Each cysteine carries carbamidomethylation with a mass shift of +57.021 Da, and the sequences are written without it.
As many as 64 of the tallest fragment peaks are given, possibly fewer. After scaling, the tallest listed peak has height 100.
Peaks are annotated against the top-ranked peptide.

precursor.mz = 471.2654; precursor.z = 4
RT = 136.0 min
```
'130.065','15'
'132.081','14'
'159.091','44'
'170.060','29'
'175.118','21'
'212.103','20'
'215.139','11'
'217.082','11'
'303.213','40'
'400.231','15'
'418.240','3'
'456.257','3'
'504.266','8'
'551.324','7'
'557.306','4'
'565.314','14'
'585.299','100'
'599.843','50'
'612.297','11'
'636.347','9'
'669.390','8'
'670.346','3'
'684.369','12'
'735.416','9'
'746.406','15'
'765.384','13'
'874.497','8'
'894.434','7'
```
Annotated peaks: [(585.299, "b5"), (599.843, "y10²⁺"), (175.118, "y1"), (212.103, "int PN"), (400.231, "y10³⁺"), (746.406, "y6"), (684.369, "b6"), (215.139, "int TL"), (874.497, "y7"), (557.306, "a5"), (456.257, "b4")]
Sequences that fit:
1. ARDIEVPNLKDETLIR (prob. 90%)
Modified residues: none
Calculated mass: 1881.0320 Da
Precursor mass error: +0.3 ppm
Share of listed intensity explained: 51%
Bonds covered: 6 of 15
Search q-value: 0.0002
Order taken from the database: A1-I4, P7-L9, D11-I15
Apparently also in the isolation window: WSELEEAFDKR, charge 3, m/z 470.56; its peaks: y2 303.213, y3 418.240, y5 636.347, y6 765.384, y7 894.434

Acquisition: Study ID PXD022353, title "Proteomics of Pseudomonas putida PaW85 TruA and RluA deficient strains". Sampled organism(s): Pseudomonas putida KT2440. Proteins were digested with trypsin. Acquisition was done on LTQ Orbitrap XL.